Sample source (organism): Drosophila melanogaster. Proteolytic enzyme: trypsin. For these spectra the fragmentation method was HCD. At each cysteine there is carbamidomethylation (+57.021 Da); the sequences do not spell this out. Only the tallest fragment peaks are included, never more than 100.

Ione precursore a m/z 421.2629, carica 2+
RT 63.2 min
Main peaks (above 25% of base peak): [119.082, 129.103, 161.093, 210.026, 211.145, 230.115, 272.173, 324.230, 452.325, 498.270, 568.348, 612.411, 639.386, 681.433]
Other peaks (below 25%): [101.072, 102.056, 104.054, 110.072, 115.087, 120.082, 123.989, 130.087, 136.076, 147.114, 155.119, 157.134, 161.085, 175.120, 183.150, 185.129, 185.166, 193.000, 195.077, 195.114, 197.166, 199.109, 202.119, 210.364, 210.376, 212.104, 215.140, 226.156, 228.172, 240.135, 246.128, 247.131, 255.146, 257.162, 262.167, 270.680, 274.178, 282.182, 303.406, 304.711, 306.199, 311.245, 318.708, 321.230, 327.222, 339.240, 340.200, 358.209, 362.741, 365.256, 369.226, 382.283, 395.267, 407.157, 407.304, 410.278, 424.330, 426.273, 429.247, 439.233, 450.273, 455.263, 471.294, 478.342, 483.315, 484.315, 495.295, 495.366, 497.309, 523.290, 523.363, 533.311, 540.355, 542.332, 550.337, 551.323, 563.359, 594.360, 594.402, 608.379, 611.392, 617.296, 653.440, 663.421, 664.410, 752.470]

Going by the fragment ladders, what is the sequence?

The precursor has m/z 421.2629 and charge 2+, which gives a neutral mass of 840.511 Da.

y ladder as read from the C-terminus, with water plus a proton (19.018) as the base:
y2 161.093: +142.075 = a gap consistent with A + A
y3 274.178: +113.085 = L/I
y5 484.315: +210.137 = maybe L/I + P; order not shown
y6 612.411: +128.096 = K
From the final y ion to the whole peptide (MH+): 229.11 = maybe Q + T; order not shown

We read the b series from the N-terminus, starting from a proton (1.007):
b2 230.115: +229.108 = maybe Q + T; order not shown
b3 358.209: +128.094 = K
b4 455.263: +97.054 = P
b5 568.348: +113.085 = L/I
b6 681.433: +113.085 = L/I
b7 752.470: +71.037 = A
Delta (MH+ - H2O - last b): 71.04 = A

That gives {229.108}KPLLAA; these steps do not settle the rest. Leu and Ile weigh the same, so both are written L.

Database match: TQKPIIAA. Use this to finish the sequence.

TQ weighs 229.106, for the gap of 229.108.
Calculated mass 840.507 Da; observed 840.511 Da.

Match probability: 98%
Fragment ions: 161.093 is y_2 | 274.178 is y_3 | 484.315 is y_5 | 612.411 is y_6 | 230.115 is b_2 | 358.209 is b_3 | 455.263 is b_4 | 568.348 is b_5 | 681.433 is b_6 | 752.470 is b_7 | 212.104 is b_2-H2O | 340.200 is b_3-H2O | 550.337 is b_5-H2O | 551.323 is b_5-NH3 | 663.421 is b_6-H2O | 664.410 is b_6-NH3 | 202.119 is a_2 | 540.355 is a_5 | 653.440 is a_6 | 324.230 is internal PII | 339.240 is internal KPI | 395.267 is internal PIIA | 452.325 is internal KPII | 101.072 is imm. Q